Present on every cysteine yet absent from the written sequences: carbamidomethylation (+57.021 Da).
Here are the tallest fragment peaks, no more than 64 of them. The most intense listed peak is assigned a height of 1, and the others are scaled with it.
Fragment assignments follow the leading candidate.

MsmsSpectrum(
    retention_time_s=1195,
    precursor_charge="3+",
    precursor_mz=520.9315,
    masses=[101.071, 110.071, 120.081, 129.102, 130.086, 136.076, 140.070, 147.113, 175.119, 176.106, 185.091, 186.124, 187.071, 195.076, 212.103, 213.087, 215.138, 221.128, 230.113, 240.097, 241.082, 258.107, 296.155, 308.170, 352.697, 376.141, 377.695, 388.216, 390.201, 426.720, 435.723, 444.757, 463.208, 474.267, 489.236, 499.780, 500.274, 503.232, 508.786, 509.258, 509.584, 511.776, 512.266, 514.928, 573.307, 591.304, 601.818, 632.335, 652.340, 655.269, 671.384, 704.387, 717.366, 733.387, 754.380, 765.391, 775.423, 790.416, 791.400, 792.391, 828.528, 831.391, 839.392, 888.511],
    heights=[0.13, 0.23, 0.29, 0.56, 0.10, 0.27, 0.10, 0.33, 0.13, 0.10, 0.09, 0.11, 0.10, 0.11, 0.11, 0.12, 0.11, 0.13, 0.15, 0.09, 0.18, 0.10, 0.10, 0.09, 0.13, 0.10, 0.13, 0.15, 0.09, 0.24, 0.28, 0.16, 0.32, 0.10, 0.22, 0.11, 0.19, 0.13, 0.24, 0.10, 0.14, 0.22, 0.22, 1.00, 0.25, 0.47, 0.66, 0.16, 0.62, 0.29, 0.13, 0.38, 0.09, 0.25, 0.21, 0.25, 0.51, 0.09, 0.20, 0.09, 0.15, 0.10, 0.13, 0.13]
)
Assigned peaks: 175.119 = y1 +R, 463.208 = y3 +QC, 591.304 = y4 +K, 296.155 = y4²⁺, 704.387 = y5 +I, 352.697 = y5²⁺, 775.423 = y6 +A, 388.216 = y6²⁺, 888.511 = y7 +I, 444.757 = y7²⁺, 508.786 = y8²⁺ +Q, 573.307 = y9²⁺ +E, 601.818 = y10²⁺ +G, 652.340 = y11²⁺ +T, 258.107 = b2 +QE, 500.274 = y8-NH3²⁺, 240.097 = b2-H2O, 241.082 = b2-NH3, 655.269 = b6-H2O, 839.392 = b8-H2O, 101.071 = a1, 230.113 = a2, 514.928 = parent-H2O³⁺, 187.071 = GE internal
Hits: {"QETGEQIAIKQCR": "99%"}
PTMs: only the fixed ones; Elemental formula: C63H109N21O23S; Calculated mass: 1559.7726 Da; Precursor mass error: +0.1 ppm; Stretches of unproven order: Q1-E2, Q11-C12

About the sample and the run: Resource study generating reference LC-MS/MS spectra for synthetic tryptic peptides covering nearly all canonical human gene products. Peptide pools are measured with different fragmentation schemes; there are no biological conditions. Conditions of this sample: run type: standard. Precursor fragmentation: HCD. No biological sample was used; the peptides were synthesised.